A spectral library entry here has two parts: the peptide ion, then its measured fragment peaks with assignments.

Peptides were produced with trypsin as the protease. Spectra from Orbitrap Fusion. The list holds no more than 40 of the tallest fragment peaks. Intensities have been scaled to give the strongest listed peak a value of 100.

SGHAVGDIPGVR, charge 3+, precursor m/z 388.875
84.045   2
84.081   15
86.097   100 immonium L/I
88.040   6 immonium D
92.087   3
102.055   3
110.071   20 immonium H
115.086   3
116.070   2
120.081   20
127.086   2 PG-CO internal
129.102   16
130.086   5
136.076   20
143.117   3
147.113   6
155.081   5 PG internal
158.092   5 y1-NH3
173.127   3
175.118   20 y1
197.128   3
201.123   6
209.103   7 HA internal
214.634   38 y4(2+)
235.143   6
254.149   3 PGV internal
255.146   6
264.108   2 b3-H2O
274.187   2 y2
282.119   17 b3
314.181   2 y3-NH3
325.161   2 a4
331.208   28 y3
353.155   19 b4
411.234   9 y4-NH3
428.260   55 y4
452.224   9 b5
513.314   9
561.312   3
624.273   16 b7
Reliability: confident, 99%